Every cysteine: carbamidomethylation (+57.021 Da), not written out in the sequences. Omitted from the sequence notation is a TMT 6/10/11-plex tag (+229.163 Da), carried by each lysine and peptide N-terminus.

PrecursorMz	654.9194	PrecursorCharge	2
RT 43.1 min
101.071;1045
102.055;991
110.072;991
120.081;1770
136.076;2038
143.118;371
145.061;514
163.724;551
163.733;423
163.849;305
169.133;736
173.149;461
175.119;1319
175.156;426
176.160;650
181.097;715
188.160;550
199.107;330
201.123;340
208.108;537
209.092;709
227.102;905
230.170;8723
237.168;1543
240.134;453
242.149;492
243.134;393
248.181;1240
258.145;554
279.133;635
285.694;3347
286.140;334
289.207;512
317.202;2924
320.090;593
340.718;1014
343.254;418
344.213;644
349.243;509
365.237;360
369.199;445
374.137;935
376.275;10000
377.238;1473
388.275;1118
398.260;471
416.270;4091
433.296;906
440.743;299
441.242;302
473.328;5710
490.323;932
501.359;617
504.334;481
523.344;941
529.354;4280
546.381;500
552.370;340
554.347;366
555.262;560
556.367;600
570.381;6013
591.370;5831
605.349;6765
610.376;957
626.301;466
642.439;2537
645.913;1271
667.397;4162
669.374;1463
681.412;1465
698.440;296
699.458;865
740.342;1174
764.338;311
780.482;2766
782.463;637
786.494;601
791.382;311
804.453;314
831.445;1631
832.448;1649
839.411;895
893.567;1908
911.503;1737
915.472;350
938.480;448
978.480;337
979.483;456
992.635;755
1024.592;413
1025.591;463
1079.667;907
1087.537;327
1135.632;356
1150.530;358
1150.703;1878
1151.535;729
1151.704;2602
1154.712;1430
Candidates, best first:
1. SVILGSFK (confidence 99%)
Modified residues: only the fixed ones; Precursor mass error: +1.8 ppm; Matched intensity: 39%; Cleavages seen: 7 of 7; Precursor neutral mass: 1307.824 Da; Stretches of unproven order: none
Peak annotations: 376.275 y1; 230.170 cleaved tag; 529.354 b3; 667.397 y4; 416.270 b2; 317.202 b1; 780.482 y5; 642.439 b4; 893.567 y6; 120.081 F immonium; 645.913 parent-H2O++; 388.275 a2; 610.376 y3; 523.344 y2; 699.458 b5; 992.635 y7; 501.359 a3; 786.494 b6; 258.145 internal LGS; 289.207 a1; 398.260 b2-H2O; 240.134 internal LGS-H2O

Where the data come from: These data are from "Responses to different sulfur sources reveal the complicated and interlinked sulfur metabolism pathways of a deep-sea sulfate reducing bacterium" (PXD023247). The sample was prepared from Oceanidesulfovibrio marinus. Conditions of this sample: run type: fraction series; strain: CS1; material: cells. Proteins were proteolysed with trypsin. Fragmentation was carried out by HCD, with Q Exactive Plus as the instrument.